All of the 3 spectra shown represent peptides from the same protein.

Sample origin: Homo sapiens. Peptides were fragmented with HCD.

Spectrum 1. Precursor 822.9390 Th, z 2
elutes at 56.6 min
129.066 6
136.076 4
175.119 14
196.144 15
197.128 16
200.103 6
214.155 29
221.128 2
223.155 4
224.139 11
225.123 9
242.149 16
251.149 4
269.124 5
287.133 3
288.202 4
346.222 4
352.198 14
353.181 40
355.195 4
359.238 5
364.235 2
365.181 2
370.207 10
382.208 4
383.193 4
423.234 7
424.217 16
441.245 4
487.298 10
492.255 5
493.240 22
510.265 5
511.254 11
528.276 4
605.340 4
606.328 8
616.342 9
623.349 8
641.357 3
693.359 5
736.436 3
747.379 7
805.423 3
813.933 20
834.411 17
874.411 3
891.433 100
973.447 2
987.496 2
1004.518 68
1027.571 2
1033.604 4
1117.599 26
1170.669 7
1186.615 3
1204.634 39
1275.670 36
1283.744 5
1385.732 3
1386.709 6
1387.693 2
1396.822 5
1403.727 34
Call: QIQASLLGSMEQALR
Confidence in the match: confident, 99%
Next best: none close
What each peak is:
175.119 → y1
200.103 → int QA
214.155 → a2
224.139 → b2-H2O
225.123 → b2-NH3
242.149 → b2
269.124 → int QAS-H2O
287.133 → int QAS
288.202 → y2
352.198 → b3-H2O
353.181 → b3-NH3
359.238 → y3
370.207 → b3
423.234 → b4-H2O
424.217 → b4-NH3
441.245 → b4
487.298 → y4
510.265 → b5-H2O
511.254 → b5-NH3
528.276 → b5
616.342 → y5
623.349 → b6-H2O
641.357 → b6
693.359 → y13-H2O++
736.436 → b7-H2O
747.379 → y6
813.933 → p-H2O++
834.411 → y7
874.411 → y8-NH3
891.433 → y8
987.496 → y9-NH3
1004.518 → y9
1117.599 → y10
1186.615 → y11-H2O
1204.634 → y11
1275.670 → y12
1386.709 → y13-NH3
1403.727 → y13

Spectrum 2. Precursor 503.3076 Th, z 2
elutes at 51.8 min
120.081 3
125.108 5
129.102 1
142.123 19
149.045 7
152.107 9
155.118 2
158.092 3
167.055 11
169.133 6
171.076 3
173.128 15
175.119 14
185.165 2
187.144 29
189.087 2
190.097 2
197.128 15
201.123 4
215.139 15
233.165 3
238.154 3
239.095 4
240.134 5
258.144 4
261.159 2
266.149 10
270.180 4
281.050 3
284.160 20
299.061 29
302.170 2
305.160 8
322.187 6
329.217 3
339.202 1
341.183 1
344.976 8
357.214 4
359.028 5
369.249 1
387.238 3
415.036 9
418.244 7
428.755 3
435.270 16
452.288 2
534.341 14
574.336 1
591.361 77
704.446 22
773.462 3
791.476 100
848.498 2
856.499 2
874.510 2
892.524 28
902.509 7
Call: LTSLGVLFR
Confidence in the match: confident, 99%
Next best: none close
What each peak is:
120.081 → immonium F
158.092 → y1-NH3
171.076 → int TS-H2O
173.128 → int SL-CO
175.119 → y1
187.144 → a2
189.087 → int TS
197.128 → b2-H2O
201.123 → int SL
215.139 → b2
233.165 → int LF-CO
240.134 → int SLG-H2O
258.144 → int SLG
261.159 → int LF
270.180 → int LGV
284.160 → b3-H2O
302.170 → b3
305.160 → y2-NH3
322.187 → y2
357.214 → int SLGV
387.238 → y7-H2O++
418.244 → y3-NH3
435.270 → y3
534.341 → y4
574.336 → y5-NH3
591.361 → y5
704.446 → y6
773.462 → y7-H2O
791.476 → y7
874.510 → y8-H2O
892.524 → y8

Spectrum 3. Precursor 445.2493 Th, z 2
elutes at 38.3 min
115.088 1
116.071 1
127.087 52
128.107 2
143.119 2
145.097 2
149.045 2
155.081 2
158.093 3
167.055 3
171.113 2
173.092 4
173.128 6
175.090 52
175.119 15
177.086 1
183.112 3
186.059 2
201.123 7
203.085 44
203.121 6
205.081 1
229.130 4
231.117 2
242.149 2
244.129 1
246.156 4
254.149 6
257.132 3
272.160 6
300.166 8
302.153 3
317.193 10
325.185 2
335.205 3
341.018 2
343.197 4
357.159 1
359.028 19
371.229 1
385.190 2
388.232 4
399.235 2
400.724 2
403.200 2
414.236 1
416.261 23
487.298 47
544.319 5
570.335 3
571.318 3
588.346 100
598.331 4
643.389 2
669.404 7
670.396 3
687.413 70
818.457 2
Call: AMVTAVAAR
Confidence in the match: confident, 99%
Next best: none close
What each peak is:
143.119 → int AV-CO
145.097 → int TA-CO
155.081 → int TA-H2O
158.093 → y1-NH3
171.113 → int AV
173.092 → int TA
173.128 → int VT-CO
175.090 → a2
175.119 → y1
183.112 → int VT-H2O
201.123 → int VT
203.085 → b2
203.121 → int MV-CO
229.130 → y2-NH3
231.117 → int MV
242.149 → int AVA
246.156 → y2
254.149 → int VTA-H2O
272.160 → int VTA
300.166 → y3-NH3
302.153 → b3
317.193 → y3
335.205 → y7-H2O++
343.197 → int TAVA
371.229 → int VTAV
385.190 → b4-H2O
399.235 → y4-NH3
400.724 → y8-H2O++
403.200 → b4
416.261 → y4
487.298 → y5
570.335 → y6-H2O
571.318 → y6-NH3
588.346 → y6
669.404 → y7-H2O
687.413 → y7
818.457 → y8

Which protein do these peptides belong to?
Hexokinase-3 (HK3, P52790).

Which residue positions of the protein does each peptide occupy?
QIQASLLGSMEQALR (49-63), AMVTAVAAR (467-475), LTSLGVLFR (767-775).

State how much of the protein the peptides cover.
They cover 4% of the protein, 33 of its 923 residues.